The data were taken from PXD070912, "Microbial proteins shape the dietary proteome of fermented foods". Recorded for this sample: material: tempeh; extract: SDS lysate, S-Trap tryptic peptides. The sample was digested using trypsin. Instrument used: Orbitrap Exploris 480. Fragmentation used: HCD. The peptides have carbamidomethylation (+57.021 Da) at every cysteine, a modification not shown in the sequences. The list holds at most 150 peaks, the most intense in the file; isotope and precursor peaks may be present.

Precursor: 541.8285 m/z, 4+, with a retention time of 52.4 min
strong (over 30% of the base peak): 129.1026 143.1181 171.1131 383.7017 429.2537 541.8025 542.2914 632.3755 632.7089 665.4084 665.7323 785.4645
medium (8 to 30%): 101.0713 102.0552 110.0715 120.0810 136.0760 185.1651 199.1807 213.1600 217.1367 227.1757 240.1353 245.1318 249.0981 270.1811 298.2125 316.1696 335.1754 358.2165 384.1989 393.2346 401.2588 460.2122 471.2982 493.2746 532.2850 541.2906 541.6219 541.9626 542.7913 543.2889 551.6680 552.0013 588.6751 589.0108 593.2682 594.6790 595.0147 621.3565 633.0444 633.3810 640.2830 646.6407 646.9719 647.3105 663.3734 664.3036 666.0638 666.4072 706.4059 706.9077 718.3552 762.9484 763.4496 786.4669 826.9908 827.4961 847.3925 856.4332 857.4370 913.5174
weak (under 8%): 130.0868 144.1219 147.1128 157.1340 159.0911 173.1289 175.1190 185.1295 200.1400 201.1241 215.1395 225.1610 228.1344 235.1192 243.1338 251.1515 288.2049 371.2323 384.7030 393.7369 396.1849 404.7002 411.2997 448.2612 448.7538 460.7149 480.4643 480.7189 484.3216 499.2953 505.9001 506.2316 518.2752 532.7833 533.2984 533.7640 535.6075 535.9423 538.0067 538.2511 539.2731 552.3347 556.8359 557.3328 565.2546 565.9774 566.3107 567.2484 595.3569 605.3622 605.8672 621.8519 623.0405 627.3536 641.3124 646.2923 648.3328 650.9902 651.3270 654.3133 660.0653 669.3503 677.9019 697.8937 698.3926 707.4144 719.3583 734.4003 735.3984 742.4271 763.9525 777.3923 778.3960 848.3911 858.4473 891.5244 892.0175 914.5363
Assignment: GIVLEKIGIEAKQPNSAIRK
Match confidence: very high
Modifications: none; Calculated mass: 2163.2739 Da; Mass error: +5.1 ppm; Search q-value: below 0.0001; Neutral mass: 2163.285 Da; Order not fixed by the main ion series: G1-I2, A11-K12, P14-R19
Fragment ions:
* 147.11 = y1
* 785.46 = y7
* 393.23 = y7++
* 913.52 = y8
* 556.84 = y10++
* 621.36 = y11++
* 677.90 = y12++
* 706.41 = y13++
* 762.95 = y14++
* 826.99 = y15++
* 551.67 = y15+++
* 891.52 = y16++
* 594.68 = y16+++
* 632.38 = y17+++
* 665.41 = y18+++
* 171.11 = b2
* 270.18 = b3
* 129.10 = y1-H2O
* 130.09 = y1-NH3
* 200.14 = y3-NH3++
* 448.26 = y8-H2O++
* 448.75 = y8-NH3++
* 697.89 = y13-NH3++
* 143.12 = a2
* 371.23 = internal LEK
* 101.07 = imm(Q)
* 102.06 = imm(E)
* 144.12 = a2 isotope
* 393.74 = y7++ isotope
* 552.00 = y15+++ isotope
* 552.33 = y15+++ 2nd isotope
* 557.33 = y10++ isotope
* 595.01 = y16+++ isotope
* 632.71 = y17+++ isotope
* 633.04 = y17+++ 2nd isotope
* 633.38 = y17+++ 3rd isotope
* 698.39 = y13-NH3++ isotope
* 706.91 = y13++ isotope
* 707.41 = y13++ 2nd isotope
* 763.45 = y14++ isotope
* 763.95 = y14++ 2nd isotope
* 786.47 = y7 isotope
* 827.50 = y15++ isotope